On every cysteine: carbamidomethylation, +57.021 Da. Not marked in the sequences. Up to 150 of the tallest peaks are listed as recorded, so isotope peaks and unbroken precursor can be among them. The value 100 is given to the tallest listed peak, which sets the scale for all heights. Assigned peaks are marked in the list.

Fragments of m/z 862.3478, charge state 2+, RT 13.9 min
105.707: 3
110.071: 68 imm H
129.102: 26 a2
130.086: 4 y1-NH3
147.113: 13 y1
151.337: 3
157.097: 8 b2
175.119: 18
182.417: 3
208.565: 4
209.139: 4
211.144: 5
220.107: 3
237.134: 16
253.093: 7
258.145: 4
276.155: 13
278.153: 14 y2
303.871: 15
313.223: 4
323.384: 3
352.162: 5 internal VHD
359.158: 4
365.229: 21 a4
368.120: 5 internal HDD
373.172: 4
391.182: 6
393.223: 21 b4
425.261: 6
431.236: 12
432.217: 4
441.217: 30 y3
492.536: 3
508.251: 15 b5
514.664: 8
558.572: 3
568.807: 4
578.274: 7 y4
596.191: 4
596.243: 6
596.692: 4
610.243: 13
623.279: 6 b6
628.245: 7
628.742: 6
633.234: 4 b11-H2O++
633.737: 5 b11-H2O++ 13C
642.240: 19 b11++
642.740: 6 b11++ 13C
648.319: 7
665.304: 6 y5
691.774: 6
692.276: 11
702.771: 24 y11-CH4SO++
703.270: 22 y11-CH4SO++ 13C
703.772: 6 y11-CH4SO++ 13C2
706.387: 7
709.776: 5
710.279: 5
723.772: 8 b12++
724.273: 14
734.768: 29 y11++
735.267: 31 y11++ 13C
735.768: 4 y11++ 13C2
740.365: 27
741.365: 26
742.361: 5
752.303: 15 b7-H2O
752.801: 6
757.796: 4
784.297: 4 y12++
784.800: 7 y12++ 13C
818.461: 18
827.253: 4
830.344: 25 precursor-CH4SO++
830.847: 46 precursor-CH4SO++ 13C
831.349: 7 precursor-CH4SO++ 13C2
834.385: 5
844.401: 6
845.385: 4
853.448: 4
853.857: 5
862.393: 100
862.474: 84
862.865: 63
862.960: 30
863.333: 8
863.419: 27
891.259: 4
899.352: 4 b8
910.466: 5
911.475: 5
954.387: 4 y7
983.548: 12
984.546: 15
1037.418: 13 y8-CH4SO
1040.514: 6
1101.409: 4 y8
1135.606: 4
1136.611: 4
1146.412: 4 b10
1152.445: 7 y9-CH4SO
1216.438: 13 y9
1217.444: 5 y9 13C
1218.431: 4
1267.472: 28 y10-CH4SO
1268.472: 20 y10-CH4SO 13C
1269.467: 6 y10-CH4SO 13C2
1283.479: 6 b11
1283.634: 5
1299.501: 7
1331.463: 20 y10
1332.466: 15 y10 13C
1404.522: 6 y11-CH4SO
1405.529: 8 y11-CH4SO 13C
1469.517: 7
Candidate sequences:
* GVVHDDM(+15.99)ECSHYMK	0.99
PTMs: oxidation on M7
Theoretical neutral mass: 1722.6800 Da
From protein: Methionine aminopeptidase 2 (METAP2, P50579)
Taxon: Homo sapiens

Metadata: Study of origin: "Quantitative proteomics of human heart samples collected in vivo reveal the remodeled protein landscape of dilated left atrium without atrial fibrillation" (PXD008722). Taxon: Homo sapiens. Sample details: material: right atrium biopsy; clinical group: mitral valve regurgitation; fraction: 6. Proteolytic enzyme: trypsin. Note that the data were acquired on Q Exactive with HCD fragmentation.